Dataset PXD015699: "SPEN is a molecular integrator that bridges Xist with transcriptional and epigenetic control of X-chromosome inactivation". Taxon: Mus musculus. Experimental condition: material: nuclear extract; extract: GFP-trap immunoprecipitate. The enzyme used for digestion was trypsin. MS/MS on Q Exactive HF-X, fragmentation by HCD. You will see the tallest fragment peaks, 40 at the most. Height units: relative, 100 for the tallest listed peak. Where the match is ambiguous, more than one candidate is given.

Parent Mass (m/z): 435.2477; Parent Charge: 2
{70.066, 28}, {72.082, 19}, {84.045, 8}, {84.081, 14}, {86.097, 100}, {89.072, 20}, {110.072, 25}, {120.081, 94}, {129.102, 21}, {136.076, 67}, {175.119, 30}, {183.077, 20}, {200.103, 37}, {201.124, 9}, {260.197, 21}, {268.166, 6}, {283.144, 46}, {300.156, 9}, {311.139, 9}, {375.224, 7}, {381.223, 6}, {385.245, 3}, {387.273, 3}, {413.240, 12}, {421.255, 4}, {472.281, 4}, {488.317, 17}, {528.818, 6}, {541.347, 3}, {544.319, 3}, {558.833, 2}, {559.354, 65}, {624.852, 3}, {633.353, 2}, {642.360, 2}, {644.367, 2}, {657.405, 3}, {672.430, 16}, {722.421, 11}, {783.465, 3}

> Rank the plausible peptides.
FYATLVR (confidence 99%)

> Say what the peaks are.
72.082 -> imm. V | 86.097 -> imm. L/I | 120.081 -> imm. F | 136.076 -> imm. Y | 175.119 -> y1 | 283.144 -> a2 | 311.139 -> b2 | 385.245 -> internal-ATLV | 387.273 -> y3 | 488.317 -> y4 | 541.347 -> y5-H2O | 559.354 -> y5 | 722.421 -> y6

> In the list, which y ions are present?
y1, y3, y4, y5 and y6.

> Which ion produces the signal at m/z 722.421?
The peak at m/z 722.421 is assigned to y6, which represents the last 6 residues (YATLVR), charge 1+.